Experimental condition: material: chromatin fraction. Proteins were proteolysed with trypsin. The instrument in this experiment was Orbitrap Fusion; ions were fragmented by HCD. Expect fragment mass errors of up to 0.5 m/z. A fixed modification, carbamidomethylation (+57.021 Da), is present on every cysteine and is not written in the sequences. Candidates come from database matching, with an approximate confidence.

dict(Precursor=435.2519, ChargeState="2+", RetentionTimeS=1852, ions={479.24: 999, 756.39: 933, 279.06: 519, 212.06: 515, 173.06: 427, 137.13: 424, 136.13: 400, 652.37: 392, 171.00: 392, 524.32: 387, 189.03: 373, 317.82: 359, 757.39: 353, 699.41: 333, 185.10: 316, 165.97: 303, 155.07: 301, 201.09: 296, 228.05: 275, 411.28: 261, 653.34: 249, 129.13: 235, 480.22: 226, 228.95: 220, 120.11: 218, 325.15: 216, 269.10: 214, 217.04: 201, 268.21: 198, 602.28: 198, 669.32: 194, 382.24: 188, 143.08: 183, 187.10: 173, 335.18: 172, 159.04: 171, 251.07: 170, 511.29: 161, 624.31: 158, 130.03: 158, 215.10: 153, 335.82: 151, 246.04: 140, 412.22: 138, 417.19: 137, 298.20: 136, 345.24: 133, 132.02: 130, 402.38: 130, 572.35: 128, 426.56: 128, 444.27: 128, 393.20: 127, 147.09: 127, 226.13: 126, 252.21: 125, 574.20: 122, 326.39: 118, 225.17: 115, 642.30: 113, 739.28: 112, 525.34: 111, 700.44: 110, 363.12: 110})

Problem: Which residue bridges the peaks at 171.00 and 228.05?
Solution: The two peaks differ by 57.05; this matches glycine (G), residue mass 57.02.

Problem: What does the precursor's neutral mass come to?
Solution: It is 868.489 Da, since (m/z − 1.00728) × 2 gives that value.

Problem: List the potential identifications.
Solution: LGGYPNIK(+8) 99%

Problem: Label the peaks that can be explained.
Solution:
y1	155.07
y2	268.21
y3	382.24
y4	479.24
y5	642.30
y6	699.41
y7	756.39
b2	171.00
b3	228.05
b6	602.28
y1-H2O	137.13
y7-NH3	739.28
a2	143.08
immonium Y	136.13
y4 iso1	480.22
y6 iso1	700.44
y7 iso1	757.39

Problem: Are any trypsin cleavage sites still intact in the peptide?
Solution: Missed cleavages: none.

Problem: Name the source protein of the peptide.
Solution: Putative zinc metalloproteinase YIL108W (YIL108W, P40483), residues 403 to 410.